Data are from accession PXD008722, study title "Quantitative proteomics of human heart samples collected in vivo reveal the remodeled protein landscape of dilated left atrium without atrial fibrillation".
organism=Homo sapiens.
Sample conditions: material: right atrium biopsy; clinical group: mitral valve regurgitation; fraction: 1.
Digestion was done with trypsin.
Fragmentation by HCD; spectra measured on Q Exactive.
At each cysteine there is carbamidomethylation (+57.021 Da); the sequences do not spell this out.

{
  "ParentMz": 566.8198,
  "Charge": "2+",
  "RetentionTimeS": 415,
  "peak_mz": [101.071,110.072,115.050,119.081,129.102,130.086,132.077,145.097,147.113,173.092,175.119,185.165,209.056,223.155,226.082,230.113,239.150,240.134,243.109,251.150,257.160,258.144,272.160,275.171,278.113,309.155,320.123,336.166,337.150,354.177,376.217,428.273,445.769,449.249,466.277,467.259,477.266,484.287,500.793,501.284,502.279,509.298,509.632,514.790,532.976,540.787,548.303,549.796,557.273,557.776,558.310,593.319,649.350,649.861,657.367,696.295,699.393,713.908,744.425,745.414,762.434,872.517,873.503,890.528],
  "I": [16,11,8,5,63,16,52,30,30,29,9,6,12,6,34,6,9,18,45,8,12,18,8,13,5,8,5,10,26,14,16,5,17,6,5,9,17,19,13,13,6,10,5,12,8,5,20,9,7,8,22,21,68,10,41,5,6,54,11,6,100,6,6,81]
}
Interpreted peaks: {"147.113": "y1+ +K", "275.171": "y2+ +Q", "376.217": "y3+ +T", "477.266": "y4+ +T", "548.303": "y5+ +A", "649.350": "y6+ +T", "762.434": "y7+ +L", "890.528": "y8+ +K", "445.769": "y8++", "243.109": "b2+ +NQ", "484.287": "b4+ +KL", "129.102": "y1-H2O+", "130.086": "y1-NH3+", "257.160": "y2-H2O+", "258.144": "y2-NH3+", "744.425": "y7-H2O+", "745.414": "y7-NH3+", "872.517": "y8-H2O+", "873.503": "y8-NH3+", "500.793": "y9-H2O++", "501.284": "y9-NH3++", "226.082": "b2-NH3+", "354.177": "b3-NH3+", "466.277": "b4-H2O+", "467.259": "b4-NH3+", "558.310": "prec-NH3++", "145.097": "internal TA-CO", "173.092": "internal TA", "230.113": "internal TQ", "101.071": "imm Q"}
Match: NQKLTATTQK [very strong, 99%]
PTMs: none; Formula: C47H85N15O17; Calculated mass: 1131.6248 Da; Share of listed intensity explained: 64%; Bond coverage: 8 of 9; Source protein: Nucleoprotein TPR (TPR, P12270); Protein's organism: Homo sapiens